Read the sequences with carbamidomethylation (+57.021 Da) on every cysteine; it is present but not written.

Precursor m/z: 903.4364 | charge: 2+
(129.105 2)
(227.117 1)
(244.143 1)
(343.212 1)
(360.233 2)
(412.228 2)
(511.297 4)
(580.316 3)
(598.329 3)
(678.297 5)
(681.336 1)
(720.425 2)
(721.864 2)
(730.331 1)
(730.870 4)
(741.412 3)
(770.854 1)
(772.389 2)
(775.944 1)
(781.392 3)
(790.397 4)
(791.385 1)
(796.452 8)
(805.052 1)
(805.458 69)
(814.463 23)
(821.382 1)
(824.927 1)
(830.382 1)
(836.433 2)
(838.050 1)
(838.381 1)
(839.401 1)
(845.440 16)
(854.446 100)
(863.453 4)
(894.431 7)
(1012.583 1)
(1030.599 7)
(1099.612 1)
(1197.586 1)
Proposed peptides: {"SRVS(ph)VS(ph)PGRTSGKVTK": 0.95}
Modifications: phosphorylation on S4 and phosphorylation on S6
Formula: C68H126N24O29P2
Explained intensity: 50%
Backbone bonds with an ion: 7 of 15
From protein: Serine/arginine repetitive matrix protein 1 (Srrm1, Q52KI8)
Location: 424-439
Protein's organism: Mus musculus
Observed mass: 1804.858 Da
Order taken from the database: S1-R2, S4-V5, P7-R9, T10-K13, V14-T15
Fragment matches: 720.43 -> y7+, 1030.60 -> y10+, 1197.59 -> y11+, 244.14 -> b2+, 343.21 -> b3+, 730.33 -> b13++, 830.38 -> b15++, 129.11 -> y1-H2O+, 1012.58 -> y10-H2O+, 1099.61 -> y11-H3PO4+, 227.12 -> b2-NH3+, 412.23 -> b4-H3PO4+, 511.30 -> b5-H3PO4+, 678.30 -> b6-H3PO4+, 681.34 -> b13-H3PO4++, 730.87 -> b14-H3PO4++, 770.85 -> b14-H2O++, 781.39 -> b15-H3PO4++, 821.38 -> b15-H2O++, 854.45 -> precursor-H3PO4++, 894.43 -> precursor-H2O++

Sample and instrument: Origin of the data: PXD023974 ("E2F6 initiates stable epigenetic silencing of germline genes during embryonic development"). The sample was sourced from Mus musculus. Conditions of this sample: strain: E14TG2a embryonic stem cells; material: nuclear extract; genotype: control (no tagged E2F6); treatment: anti-HA immunoprecipitation. The instrument was Q Exactive Plus.